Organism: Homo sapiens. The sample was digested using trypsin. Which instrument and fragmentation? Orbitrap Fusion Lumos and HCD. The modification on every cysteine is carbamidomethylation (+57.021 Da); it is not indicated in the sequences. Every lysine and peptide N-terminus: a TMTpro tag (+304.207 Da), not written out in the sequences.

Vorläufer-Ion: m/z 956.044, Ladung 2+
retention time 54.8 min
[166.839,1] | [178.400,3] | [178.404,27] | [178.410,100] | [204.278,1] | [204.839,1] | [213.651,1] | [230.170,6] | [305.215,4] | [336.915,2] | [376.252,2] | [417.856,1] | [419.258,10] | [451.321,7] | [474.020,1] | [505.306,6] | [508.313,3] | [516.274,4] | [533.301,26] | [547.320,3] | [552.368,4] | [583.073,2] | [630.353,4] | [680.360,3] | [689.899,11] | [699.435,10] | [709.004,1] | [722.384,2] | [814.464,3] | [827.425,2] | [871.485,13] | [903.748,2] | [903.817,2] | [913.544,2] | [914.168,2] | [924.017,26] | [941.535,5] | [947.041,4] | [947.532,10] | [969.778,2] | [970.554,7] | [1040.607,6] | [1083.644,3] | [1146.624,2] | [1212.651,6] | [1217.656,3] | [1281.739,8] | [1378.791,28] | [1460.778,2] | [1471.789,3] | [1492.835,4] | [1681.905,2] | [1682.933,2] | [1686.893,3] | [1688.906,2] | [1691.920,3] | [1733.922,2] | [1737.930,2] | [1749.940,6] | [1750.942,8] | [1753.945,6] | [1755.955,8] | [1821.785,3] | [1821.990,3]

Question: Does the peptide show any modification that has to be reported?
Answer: No, nothing to report.

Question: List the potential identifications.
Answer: NNPPTLVGDFTK
Posterior probability: 99%
Alternatives: -

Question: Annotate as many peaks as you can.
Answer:
| m/z | ion |
|---|---|
| 451.321 | y1+ |
| 552.368 | y2+ |
| 699.435 | y3+ |
| 814.464 | y4+ |
| 871.485 | y5+ |
| 970.554 | y6+ |
| 1083.644 | y7+ |
| 1281.739 | y9+ |
| 1378.791 | y10+ |
| 689.899 | y10++ |
| 1492.835 | y11+ |
| 419.258 | b1+ |
| 533.301 | b2+ |
| 630.353 | b3+ |
| 941.535 | b6+ |
| 1040.607 | b7+ |
| 1212.651 | b9+ |
| 1460.778 | b11+ |
| 516.274 | b2-NH3+ |
| 505.306 | a2+ |
| 913.544 | a6+ |
| 947.041 | prec-H2O++ |
| 947.532 | prec-NH3++ |
| 508.313 | int(PPTLV) |
| 305.215 | whole tag |

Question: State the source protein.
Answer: Serine/threonine-protein kinase 26 (STK26, Q9P289), residues 234 to 245.